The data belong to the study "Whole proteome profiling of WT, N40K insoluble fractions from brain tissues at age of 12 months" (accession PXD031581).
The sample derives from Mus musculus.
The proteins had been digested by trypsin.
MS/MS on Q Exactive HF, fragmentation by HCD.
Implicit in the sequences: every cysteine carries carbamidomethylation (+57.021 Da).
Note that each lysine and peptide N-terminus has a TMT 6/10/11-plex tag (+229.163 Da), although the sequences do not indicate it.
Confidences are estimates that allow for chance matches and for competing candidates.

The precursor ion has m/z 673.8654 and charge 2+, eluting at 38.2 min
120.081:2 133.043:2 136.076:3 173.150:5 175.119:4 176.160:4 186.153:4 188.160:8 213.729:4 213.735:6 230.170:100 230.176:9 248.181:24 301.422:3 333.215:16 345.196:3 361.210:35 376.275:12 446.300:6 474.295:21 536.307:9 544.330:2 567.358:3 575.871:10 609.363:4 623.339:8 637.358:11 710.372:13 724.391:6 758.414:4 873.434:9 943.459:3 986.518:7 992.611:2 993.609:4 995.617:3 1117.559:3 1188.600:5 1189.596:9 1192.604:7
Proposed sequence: MLYSSCK 99%
PTMs: only the fixed ones
Elemental formula: C53[13C]8H101N11[15N]2O16S2
Mass error: +1.7 ppm
Share of listed intensity explained: 67%
Measured neutral mass: 1345.716 Da
Residues whose order the peaks leave open: none
Annotated peaks: y_1 = 376.275, y_2 = 536.307, y_3 = 623.339, y_4 = 710.372, y_5 = 873.434, y_6 = 986.518, b_1 = 361.210, b_2 = 474.295, b_3 = 637.358, b_4 = 724.391, a_1 = 333.215, a_2 = 446.300, a_3 = 609.363, immonium C(cam) = 133.043, immonium Y = 136.076, tag ion = 230.170